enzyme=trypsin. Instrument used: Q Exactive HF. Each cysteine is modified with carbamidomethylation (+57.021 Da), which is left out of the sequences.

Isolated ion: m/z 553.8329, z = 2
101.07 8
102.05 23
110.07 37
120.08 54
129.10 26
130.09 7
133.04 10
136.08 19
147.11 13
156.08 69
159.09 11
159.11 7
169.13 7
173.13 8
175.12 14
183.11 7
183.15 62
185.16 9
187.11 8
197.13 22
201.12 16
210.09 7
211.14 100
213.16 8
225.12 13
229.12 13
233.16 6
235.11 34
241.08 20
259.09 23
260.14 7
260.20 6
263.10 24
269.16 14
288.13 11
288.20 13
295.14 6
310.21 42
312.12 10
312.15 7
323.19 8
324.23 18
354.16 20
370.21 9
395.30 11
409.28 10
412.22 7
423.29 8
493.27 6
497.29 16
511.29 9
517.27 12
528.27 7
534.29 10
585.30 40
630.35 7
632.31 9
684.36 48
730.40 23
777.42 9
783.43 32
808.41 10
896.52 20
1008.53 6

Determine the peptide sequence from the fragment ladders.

Precursor m/z = 553.8329, charge = 2+, neutral mass = 1105.651 Da.

We read the y series from the C-terminus, starting from water plus a proton (19.018):
y1 156.08: +137.06 = H
y2 269.16: +113.08 = L/I
y3 370.21: +101.05 = T
y5 528.27: +158.06 = tentatively A + S, or G + T, order unknown
y6 585.30: +57.03 = G
y7 684.36: +99.06 = V
y8 783.43: +99.07 = V
y9 896.52: +113.09 = L/I
Gap from the last y ion to MH+: 210.14 = tentatively L/I + P, order unknown

b ions: N-terminus first, starting mass one proton (1.007):
b2 211.14: +210.13 = tentatively L/I + P, order unknown
b3 324.23: +113.09 = L/I
b4 423.29: +99.06 = V

These steps get as far as (210.13 Da)LVVG(158.06 Da)TLH, leaving the gaps open. Each L may be isoleucine.

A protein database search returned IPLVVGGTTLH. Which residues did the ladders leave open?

- IP: calculated 210.137, observed 210.13
- GT: calculated 158.069, observed 158.06
Total: 1105.650 Da calculated, 1105.651 Da from the precursor.

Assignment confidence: very strong, 99%
Fragment ions: immonium H (110.07); y1 (156.08); a2 (183.15); int(LV-CO) (185.16); b2 (211.14); int(LV) (213.16); y2 (269.16); int(PLV) (310.21); b3 (324.23); y3 (370.21); a4 (395.30); int(PLVV) (409.28); b4 (423.29); y10 2+ (497.29); y5 (528.27); y6 (585.30); y7 (684.36); y8 (783.43); y9 (896.52)